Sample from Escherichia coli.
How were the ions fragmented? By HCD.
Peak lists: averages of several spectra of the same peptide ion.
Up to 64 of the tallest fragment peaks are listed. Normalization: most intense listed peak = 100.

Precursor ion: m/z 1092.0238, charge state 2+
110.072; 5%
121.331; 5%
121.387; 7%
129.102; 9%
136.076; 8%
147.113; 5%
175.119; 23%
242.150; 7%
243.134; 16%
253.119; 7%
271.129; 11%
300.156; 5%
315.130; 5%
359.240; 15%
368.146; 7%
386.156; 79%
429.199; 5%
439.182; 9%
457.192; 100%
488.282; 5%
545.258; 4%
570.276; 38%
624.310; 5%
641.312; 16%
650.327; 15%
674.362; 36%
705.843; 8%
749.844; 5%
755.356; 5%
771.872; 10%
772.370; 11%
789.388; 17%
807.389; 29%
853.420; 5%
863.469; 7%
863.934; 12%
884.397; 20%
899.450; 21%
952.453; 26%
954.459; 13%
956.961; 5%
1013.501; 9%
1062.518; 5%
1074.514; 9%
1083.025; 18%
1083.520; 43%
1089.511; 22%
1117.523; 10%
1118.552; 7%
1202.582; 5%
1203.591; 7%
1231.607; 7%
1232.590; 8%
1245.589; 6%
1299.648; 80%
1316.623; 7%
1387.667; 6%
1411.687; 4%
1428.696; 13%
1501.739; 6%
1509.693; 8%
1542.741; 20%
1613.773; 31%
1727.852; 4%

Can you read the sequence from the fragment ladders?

A neutral mass of 2182.033 Da follows from the precursor at m/z 1092.0238 with charge 2+.

y series read C-terminus first; origin at water plus a proton (19.018):
y1 175.119: +156.101 = R
y3 359.240: +184.121 = maybe A + L/I; order not shown
y4 488.282: +129.042 = E
y5 674.362: +186.080 = W
y6 789.388: +115.026 = D
y7 952.453: +163.065 = Y
y8 1089.511: +137.058 = H
y10 1299.648: +210.137 = maybe L/I + P; order not shown
y11 1428.696: +129.048 = E
y12 1542.741: +114.045 = N
y13 1613.773: +71.032 = A
Subtract the last y ion from the whole peptide (MH+): 569.27 = an unresolved gap

b series from the N-terminal end, starting value H+ (1.007):
b 271.129: +270.122 = an unresolved gap
b 386.156: +115.027 = D
b 457.192: +71.036 = A
b 570.276: +113.084 = L/I
b 641.312: +71.036 = A
b 755.356: +114.044 = N
b 884.397: +129.041 = E
b 1509.693: +625.296 = an unresolved gap

These steps get as far as [270.122 Da]DALANE[210.137 Da]HYDWE[184.121 Da]R, leaving the gaps open. Each L may be isoleucine.

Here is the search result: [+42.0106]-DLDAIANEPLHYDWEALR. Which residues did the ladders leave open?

Gap 270.122 -> [+42.0106]-DL (270.122)
Gap 210.137 -> PL (210.137)
Gap 184.121 -> AL (184.121)
Its calculated mass is 2182.033 Da, and the precursor gives 2182.033.

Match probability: 0.99
Fragment annotation: 110.072 = imm(H), 136.076 = imm(Y), 175.119 = y1, 243.134 = a2, 253.119 = b2-H2O, 271.129 = b2, 300.156 = internal LDA, 315.130 = internal ANE, 359.240 = y3, 368.146 = b3-H2O, 386.156 = b3, 429.199 = a4, 439.182 = b4-H2O, 457.192 = b4, 488.282 = y4, 570.276 = b5, 641.312 = b6, 650.327 = y10++, 674.362 = y5, 705.843 = y11-H2O++, 755.356 = b7, 771.872 = y12++, 772.370 = y6-NH3, 789.388 = y6, 807.389 = y13++, 863.934 = y14++, 884.397 = b8, 899.450 = y15++, 952.453 = y7, 956.961 = y16++, 1013.501 = y17++, 1083.025 = parent-H2O++, 1083.520 = parent-NH3++, 1089.511 = y8, 1299.648 = y10, 1428.696 = y11, 1509.693 = b13, 1542.741 = y12, 1613.773 = y13